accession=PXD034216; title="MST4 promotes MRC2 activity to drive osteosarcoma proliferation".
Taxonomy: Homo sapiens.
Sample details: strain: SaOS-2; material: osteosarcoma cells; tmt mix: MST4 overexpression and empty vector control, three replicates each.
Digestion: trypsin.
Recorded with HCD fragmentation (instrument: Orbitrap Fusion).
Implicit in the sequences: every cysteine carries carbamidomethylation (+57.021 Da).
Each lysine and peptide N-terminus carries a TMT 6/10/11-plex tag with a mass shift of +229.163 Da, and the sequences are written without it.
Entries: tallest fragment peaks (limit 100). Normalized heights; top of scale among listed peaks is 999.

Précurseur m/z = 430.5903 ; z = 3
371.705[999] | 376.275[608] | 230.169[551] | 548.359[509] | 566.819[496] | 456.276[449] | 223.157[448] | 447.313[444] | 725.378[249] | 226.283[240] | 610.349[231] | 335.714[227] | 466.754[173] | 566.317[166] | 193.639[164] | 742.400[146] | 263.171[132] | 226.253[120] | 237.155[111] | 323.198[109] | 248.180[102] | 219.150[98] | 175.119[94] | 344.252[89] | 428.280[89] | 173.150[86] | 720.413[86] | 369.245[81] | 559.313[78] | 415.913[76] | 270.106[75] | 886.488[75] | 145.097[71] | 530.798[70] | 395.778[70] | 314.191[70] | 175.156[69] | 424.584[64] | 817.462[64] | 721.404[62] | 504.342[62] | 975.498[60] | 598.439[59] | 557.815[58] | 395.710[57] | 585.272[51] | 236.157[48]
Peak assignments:
376.275 y1
447.313 y2
548.359 y3
720.413 y5
817.462 y6
193.639 b1^2+
237.155 b2^2+
314.191 b4^2+
742.400 b5
371.705 b5^2+
886.488 y7-H2O
456.276 b2-NH3
610.349 b4-NH3
725.378 b5-NH3
424.584 prec-H2O^3+
270.106 PGD internal
230.169 tag ion
Assignment: RSPGDTAK
Estimated confidence: 99%
Monoisotopic mass: 1288.7505 Da; Mass error: -1.1 ppm; Share of listed intensity explained: 57%